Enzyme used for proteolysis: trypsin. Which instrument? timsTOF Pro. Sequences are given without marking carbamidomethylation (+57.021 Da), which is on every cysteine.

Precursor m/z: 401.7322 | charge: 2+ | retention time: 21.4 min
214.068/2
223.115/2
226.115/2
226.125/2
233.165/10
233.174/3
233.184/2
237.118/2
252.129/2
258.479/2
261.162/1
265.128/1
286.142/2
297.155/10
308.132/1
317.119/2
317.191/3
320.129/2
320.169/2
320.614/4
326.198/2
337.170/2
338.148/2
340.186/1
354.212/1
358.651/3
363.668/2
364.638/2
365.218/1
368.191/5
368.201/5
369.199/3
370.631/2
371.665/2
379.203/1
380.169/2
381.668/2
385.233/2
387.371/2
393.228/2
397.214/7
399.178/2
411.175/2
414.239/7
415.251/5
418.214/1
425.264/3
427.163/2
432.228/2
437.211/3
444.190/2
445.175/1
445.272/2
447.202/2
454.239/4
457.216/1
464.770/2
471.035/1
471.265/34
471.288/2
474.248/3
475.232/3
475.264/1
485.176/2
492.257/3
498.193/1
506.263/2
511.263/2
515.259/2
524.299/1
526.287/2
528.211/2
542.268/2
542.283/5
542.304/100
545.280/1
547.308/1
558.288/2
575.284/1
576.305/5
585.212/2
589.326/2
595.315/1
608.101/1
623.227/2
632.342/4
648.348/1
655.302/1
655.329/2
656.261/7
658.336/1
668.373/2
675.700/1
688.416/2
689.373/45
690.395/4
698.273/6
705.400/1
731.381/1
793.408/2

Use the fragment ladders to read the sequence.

The precursor has m/z 401.7322 and charge 2+, which gives a neutral mass of 801.450 Da.

y series, read from the C-terminus, starting from water plus a proton (19.018):
y(n) 317.191: +298.173 = an unread stretch
y(n) 414.239: +97.048 = P
y(n) 471.265: +57.026 = G
y(n) 542.304: +71.039 = A
y(n) 689.373: +147.069 = F
Step from the final y ion to the whole peptide (MH+): 113.08 = L/I

The steps fix LFAGP[298.173], where a mass stands for residues that they leave open. I and L are not distinguished.

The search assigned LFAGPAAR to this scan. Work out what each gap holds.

AAR weighs 298.175, for the gap of 298.173.
The peptide's calculated mass is 801.450 Da.

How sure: 99%
Fragment matches:
- y6, 542.30
- y7, 689.37
- y5, 471.27
- AGPA internal, 297.16
- a2, 233.17
- y4-NH3, 397.21
- y4, 414.24
- y5-NH3, 454.24
- y3, 317.19
- b2, 261.16